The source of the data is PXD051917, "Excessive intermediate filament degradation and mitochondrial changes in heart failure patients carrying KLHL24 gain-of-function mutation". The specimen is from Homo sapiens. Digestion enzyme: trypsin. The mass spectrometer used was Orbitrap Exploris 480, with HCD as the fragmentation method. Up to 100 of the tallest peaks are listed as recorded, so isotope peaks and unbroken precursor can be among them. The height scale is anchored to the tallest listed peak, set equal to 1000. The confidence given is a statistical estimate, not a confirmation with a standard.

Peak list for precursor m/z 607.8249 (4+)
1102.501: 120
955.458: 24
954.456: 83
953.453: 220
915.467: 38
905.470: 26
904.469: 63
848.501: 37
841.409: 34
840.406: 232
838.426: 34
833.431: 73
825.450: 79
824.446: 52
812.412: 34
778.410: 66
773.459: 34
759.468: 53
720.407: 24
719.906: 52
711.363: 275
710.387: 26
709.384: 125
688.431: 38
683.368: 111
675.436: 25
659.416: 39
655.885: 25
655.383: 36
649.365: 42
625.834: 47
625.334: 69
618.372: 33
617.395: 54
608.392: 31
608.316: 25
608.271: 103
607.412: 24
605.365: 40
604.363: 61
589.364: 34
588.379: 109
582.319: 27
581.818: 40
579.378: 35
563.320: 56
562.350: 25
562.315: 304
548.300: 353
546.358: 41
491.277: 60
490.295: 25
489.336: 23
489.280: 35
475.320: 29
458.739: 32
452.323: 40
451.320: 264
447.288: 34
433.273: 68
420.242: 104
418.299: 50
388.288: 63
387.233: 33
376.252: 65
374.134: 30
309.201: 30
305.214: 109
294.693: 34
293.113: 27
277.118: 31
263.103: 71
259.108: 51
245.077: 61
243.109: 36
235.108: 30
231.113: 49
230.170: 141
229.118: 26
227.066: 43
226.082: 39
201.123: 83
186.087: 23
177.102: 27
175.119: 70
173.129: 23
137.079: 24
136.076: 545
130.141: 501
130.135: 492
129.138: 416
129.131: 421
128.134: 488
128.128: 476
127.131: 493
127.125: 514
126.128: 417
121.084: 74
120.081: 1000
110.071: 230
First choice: (tmtpro)-AADFEDLLSGQGFNAHK(tmtpro) - firm, 99%
PTMs: a TMTpro tag on the N-terminus and a TMTpro tag on K17
Error: +1.0 ppm
Share of listed intensity explained: 63%
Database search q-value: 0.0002
Taxon: Homo sapiens
Measured neutral mass: 2427.270 Da
Residues the ladder does not order: G10-Q11, G12-F13
Peak labels: immonium F (120.081), tag reporter (127.125), tag reporter (130.141), tag reporter (127.131), tag reporter (130.135), tag reporter (128.134), tag reporter (128.128), tag reporter (129.131), tag reporter (126.128), tag reporter (129.138), b3+ (562.315), y1+ (451.320), immonium H (110.071), b6+ (953.453), b4+ (709.384), tag ion (305.214), y2+ (588.379), b6+ isotope (954.456), immonium F isotope (121.084), y9++ (625.334), b1+ (376.252), b3+ isotope (563.320), y9++ isotope (625.834), y1+ isotope (452.323), y8++ (581.818), y3+ (659.416), int(GQG) (243.109), y6++ (489.280), b5+ (838.426), y2++ (294.693), b2+ (447.288), y4+ (773.459), y4++ (387.233), y8++ isotope (582.319), b4+ isotope (710.387), b6+ 2nd isotope (955.458)